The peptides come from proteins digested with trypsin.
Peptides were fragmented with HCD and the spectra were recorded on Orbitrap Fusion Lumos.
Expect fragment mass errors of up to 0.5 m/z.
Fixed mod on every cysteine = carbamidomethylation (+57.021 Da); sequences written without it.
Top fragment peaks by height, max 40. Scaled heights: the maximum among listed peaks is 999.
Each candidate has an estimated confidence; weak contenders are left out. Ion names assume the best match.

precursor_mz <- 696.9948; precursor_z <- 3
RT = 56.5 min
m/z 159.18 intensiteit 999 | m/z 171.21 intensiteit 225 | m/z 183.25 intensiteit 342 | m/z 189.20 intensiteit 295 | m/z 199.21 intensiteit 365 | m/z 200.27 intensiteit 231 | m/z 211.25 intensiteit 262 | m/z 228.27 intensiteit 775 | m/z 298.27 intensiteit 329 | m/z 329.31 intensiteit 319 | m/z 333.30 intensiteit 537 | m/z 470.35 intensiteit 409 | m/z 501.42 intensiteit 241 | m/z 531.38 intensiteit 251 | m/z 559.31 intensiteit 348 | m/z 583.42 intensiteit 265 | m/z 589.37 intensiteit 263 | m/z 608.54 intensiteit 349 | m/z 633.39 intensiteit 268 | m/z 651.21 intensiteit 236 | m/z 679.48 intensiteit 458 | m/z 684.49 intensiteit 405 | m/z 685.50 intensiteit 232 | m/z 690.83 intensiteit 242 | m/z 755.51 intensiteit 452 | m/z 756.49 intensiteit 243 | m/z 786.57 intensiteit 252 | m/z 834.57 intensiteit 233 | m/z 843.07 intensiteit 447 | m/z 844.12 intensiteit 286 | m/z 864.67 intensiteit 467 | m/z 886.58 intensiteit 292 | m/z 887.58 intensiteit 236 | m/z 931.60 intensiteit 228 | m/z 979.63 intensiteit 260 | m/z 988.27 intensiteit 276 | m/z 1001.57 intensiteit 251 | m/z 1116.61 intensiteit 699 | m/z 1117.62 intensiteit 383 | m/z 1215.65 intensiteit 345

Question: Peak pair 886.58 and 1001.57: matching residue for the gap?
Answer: gap=114.99; residue=aspartate (D); residue mass=115.03

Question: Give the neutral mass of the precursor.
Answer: Result 2087.963 Da; calc: (m/z − 1.00728) × 3.

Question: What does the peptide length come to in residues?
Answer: 19 residues.

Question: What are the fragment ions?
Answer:
mz,ion
333.30,y3+
470.35,y4+
583.42,y5+
684.49,y6+
755.51,y7+
886.58,y8+
1001.57,y9+
501.42,y9++
1116.61,y10+
1215.65,y11+
608.54,y11++
786.57,y14++
228.27,y2-H2O+
199.21,b2-H2O+
298.27,b3-H2O+
189.20,a2+
159.18,imm(W)
685.50,y6+ isotope
756.49,y7+ isotope
1117.62,y10+ isotope

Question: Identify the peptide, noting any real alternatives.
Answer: ESVSDWGLVDDMATIHSAR
Confidence in the match: 0.99
Could also be: none in contention

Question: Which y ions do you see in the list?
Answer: y3, y4, y5, y6, y7, y8, y9, y10, y11 and y14.